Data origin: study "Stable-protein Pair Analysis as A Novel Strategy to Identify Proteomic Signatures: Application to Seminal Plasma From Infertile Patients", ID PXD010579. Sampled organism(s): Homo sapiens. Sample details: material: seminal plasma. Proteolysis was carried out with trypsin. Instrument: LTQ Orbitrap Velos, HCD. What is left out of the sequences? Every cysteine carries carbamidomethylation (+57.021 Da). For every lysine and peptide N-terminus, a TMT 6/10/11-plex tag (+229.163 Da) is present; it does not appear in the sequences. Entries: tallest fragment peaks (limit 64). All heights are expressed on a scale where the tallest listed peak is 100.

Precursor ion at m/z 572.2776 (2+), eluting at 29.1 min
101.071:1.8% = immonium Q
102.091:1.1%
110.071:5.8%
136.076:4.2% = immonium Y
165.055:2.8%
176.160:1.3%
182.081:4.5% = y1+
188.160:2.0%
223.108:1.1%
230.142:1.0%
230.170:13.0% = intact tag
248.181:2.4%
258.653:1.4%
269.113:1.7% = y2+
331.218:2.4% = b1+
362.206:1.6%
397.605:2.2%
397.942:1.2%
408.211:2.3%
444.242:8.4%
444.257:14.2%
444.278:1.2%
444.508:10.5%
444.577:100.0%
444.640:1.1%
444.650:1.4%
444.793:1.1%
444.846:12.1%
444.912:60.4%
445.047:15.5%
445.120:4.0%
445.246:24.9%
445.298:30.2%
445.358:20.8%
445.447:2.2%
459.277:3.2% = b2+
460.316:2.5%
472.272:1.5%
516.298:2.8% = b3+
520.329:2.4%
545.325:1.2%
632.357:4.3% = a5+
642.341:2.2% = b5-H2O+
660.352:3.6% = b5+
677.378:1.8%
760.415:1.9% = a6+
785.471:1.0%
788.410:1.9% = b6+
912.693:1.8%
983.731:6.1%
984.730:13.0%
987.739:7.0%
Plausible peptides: {"TQGGSQSSY": "90%"}
Modifications: only the fixed ones
Monoisotopic mass: 1142.5407 Da
Error: -0.0 ppm
Share of listed intensity explained: 11%
Backbone bonds with an ion: 7 of 8
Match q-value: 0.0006
Protein match: Semenogelin-2 (SEMG2, Q02383)
Protein positions: 186-194
Measured neutral mass: 1142.541 Da
Order taken from the database: G4-S5